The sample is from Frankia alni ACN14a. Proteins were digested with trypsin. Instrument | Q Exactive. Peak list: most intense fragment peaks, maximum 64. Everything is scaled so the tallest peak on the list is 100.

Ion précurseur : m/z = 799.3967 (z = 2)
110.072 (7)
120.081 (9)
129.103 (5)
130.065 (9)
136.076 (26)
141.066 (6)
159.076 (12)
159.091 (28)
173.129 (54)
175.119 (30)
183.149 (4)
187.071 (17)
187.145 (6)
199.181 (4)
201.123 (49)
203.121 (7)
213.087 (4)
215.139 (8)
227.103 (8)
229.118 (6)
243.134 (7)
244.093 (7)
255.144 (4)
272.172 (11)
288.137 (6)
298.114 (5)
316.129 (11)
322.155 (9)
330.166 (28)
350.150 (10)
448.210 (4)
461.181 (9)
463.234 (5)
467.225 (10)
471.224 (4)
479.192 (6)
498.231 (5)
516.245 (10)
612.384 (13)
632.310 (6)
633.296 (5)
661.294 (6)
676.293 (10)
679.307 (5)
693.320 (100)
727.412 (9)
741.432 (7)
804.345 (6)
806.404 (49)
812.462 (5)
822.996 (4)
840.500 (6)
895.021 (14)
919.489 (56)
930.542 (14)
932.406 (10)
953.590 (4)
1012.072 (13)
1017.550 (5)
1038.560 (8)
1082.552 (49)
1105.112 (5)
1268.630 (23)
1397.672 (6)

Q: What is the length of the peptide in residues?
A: 12 amino acid residues.

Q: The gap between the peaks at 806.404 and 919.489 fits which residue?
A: Gap: 113.085 | Match: leucine or isoleucine (L/I) | Residue mass: 113.084

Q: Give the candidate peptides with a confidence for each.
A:
#1 SLEWYLLPEYER (0.99)

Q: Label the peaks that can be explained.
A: y(5)+ = 693.320, y(7)+ = 919.489, a(2)+ = 173.129, y(6)+ = 806.404, y(8)+ = 1082.552, b(2)+ = 201.123, y(1)+ = 175.119, b(3)+ = 330.166, imm. W = 159.091, imm. Y = 136.076, y(9)+ = 1268.630, internal EW = 316.129, internal WY = 350.150, y(5)-NH3+ = 676.293, b(4)+ = 516.245, y(3)+ = 467.225, internal WY-CO = 322.155, internal EWY-H2O = 461.181, internal LE-CO = 215.139, internal PE = 227.103, internal LE = 243.134, y(10)+ = 1397.672, b(5)-H2O+ = 661.294, internal EWY = 479.192, internal EW-CO = 288.137, b(5)+ = 679.307, b(4)-H2O+ = 498.231, internal WYL = 463.234

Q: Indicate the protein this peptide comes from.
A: Coproheme decarboxylase (chdC, Q0RNY3), residues 144 to 155.

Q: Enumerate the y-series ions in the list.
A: y1, y3, y5, y6, y7, y8, y9 and y10.

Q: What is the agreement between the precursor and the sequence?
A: m/z (calc) = 799.3985; error = -2.2 ppm.